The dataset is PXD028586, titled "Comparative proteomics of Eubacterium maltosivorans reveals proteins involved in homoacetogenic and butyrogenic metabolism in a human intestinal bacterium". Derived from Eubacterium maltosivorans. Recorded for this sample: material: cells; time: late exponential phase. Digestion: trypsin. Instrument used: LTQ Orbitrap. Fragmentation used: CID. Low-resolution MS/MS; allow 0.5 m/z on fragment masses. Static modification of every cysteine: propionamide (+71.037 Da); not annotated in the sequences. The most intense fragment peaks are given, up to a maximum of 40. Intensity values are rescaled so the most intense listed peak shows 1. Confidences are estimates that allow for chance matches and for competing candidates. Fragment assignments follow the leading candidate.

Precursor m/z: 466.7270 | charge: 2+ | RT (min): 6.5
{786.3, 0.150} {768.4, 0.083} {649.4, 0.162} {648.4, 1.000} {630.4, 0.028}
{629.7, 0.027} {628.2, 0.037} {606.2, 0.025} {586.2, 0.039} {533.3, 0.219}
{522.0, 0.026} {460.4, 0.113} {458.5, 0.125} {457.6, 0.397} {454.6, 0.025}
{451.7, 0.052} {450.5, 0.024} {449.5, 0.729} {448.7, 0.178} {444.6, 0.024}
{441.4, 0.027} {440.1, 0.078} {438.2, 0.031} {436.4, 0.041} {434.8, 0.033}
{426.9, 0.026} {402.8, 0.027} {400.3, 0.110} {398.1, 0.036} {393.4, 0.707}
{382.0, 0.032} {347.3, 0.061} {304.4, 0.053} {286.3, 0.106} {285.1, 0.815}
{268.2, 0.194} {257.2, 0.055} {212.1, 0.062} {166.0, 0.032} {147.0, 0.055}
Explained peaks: 147.0 (y1), 257.2 (a2), 268.2 (b2-NH3), 285.1 (b2), 347.3 (y3), 393.4 (y7^2), 400.3 (b3), 440.1 (b4-NH3), 457.6 (precursor-H2O^2), 533.3 (y5), 586.2 (b5), 630.4 (y6-H2O), 648.4 (y6), 649.4 (y6 M+1), 768.4 (b7-H2O or y7-NH3), 786.3 (b7)
ID: FHN(deam)GETVK - 99%
Formula: C41H61N11O14
Calculated monoisotopic mass: 931.4399 Da
Mass error: -0.5 ppm
Intensity explained: 69%
Cleavages seen: 5 of 7
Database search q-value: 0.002
From protein: ABC transporter substrate-binding protein (CPZ25_008150, A0A4P9C9G0)
Taxon: Eubacterium maltosivorans
Precursor neutral mass: 931.439 Da